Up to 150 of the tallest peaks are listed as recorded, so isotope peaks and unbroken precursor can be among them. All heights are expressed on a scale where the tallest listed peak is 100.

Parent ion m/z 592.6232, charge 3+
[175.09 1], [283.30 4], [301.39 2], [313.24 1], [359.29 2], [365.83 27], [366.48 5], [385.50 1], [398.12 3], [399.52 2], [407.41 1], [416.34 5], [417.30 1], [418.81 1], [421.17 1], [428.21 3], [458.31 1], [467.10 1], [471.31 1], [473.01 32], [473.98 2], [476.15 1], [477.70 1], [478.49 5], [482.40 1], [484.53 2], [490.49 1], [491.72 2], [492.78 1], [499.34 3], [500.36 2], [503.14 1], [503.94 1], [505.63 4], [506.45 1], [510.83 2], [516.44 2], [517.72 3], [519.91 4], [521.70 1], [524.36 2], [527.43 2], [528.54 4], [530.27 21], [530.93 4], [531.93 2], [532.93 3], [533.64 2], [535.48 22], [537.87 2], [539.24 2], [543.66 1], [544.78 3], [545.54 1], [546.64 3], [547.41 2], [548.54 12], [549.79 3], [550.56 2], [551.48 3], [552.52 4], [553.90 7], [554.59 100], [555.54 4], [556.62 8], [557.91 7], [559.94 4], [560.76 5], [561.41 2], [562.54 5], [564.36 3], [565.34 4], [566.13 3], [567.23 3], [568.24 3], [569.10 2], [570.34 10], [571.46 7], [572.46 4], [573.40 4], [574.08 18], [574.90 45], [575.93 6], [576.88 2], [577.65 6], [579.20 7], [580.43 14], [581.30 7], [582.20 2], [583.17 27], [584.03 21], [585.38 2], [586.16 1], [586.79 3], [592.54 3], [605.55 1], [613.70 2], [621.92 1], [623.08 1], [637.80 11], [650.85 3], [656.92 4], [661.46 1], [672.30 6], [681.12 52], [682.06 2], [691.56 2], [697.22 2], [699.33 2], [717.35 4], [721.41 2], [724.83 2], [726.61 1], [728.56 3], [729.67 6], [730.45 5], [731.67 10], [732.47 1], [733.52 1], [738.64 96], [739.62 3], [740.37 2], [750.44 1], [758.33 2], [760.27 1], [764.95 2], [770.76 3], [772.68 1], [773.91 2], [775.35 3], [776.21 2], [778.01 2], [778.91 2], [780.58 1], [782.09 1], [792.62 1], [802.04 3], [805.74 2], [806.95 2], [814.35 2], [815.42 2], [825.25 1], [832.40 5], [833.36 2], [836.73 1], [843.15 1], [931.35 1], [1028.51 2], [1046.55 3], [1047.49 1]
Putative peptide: DGKDSVDDVDTLANRR - 99%
Modified residues: none | Monoisotopic mass: 1774.8446 Da | Mass error: +1.8 ppm | Explained intensity: 47% | Residues whose order the peaks leave open: V6-D7, V9-D10, A13-R16
Ion assignments: 516.44 is y_4, 365.83 is y_6^2, 473.01 is y_8^2, 530.27 is y_9^2, 637.80 is y_11^2, 681.12 is y_12^2, 738.64 is y_13^2, 535.48 is y_14^3, 554.59 is y_15^3, 717.35 is b_7, 832.40 is b_8, 1046.55 is b_10, 574.08 is b_11^2, 548.54 is y_15-18^3, 833.36 is b_8 M+1, 1047.49 is b_10 M+1

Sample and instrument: Species listed for the study: Bathymodiolus thermophilus and Bathymodiolus azoricus. Sample details: material: gill tissue. Enzymatic digestion was performed using trypsin. Fragment m/z values are accurate only to about 0.5.